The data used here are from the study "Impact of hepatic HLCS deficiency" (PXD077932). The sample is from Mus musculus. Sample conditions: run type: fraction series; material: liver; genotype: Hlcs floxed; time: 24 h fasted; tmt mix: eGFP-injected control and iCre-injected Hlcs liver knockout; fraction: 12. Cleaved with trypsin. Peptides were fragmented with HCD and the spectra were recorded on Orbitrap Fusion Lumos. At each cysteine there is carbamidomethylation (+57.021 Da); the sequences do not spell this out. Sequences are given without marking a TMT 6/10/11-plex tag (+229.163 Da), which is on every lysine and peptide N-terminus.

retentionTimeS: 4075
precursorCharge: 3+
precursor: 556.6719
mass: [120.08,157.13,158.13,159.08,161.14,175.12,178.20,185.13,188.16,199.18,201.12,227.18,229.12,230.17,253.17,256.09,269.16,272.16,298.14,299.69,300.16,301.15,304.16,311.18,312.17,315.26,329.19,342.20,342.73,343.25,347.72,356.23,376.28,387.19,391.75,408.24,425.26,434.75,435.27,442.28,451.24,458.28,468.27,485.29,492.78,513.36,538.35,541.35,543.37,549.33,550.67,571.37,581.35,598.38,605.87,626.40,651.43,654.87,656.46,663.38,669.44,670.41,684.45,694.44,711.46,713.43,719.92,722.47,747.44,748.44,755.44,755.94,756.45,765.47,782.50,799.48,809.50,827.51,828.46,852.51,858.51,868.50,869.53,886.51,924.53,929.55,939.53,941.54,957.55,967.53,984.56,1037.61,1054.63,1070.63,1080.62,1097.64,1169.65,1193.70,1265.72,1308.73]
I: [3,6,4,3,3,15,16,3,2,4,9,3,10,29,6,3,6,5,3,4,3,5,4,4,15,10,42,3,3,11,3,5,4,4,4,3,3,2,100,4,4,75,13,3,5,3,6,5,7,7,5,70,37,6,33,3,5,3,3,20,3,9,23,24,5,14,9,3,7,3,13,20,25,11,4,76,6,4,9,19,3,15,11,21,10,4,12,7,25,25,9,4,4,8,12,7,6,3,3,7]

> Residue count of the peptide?
The peptide is 13 residues long.

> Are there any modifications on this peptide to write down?
No, none to report.

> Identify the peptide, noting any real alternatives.
  IDILDSALLRPGR | 99%

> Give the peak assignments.
y8^2 435.27 | b5 799.48 | b2 458.28 | b3 571.37 | y3 329.19 | y5-17 581.35 | y11^2 605.87 | whole tag 230.17 | b7 957.55 | y9-17 967.53 | y6-17 694.44 | b4 684.45 | b6 886.51 | y12^2 663.38 | y8-17 852.51 | y3-17 312.17 | y1 175.12 | b6-18 868.50 | y4-17 468.27 | y10-17 1080.62 | b7-18 939.53 | y7-17 765.47 | y8 869.53 | b1 343.25 | internal DI 229.12 | a1 315.26 | internal DI-28 201.12 | b10^2 670.41 | y9 984.56 | b8 1070.63 | y12-17 1308.73 | a3 543.37 | b12^2 747.44 | y10^2 549.33 | y10 1097.64 | internal AL-28 157.13 | y5 598.38 | prec-18^3 550.67 | y6^2 356.23 | internal SAL 272.16 | y6 711.46 | y9^2 492.78 | y3-18 311.18 | a7 929.55 | y7^2 391.75 | internal IL-28 199.18 | y5^2 299.69 | internal LDSA 387.19 | y7 782.50 | internal IL 227.18 | internal SA 159.08 | a6 858.51 | internal DIL 342.20 | internal AL 185.13 | y6-17^2 347.72 | y4 485.29 | y12-17^2 654.87 | y11-17 1193.70 | a4 656.46

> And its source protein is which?
26S proteasome regulatory subunit 8 (Psmc5, P62196), residues 298 to 310.

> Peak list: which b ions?
b1, b2, b3, b4, b5, b6, b7, b8, b10 and b12.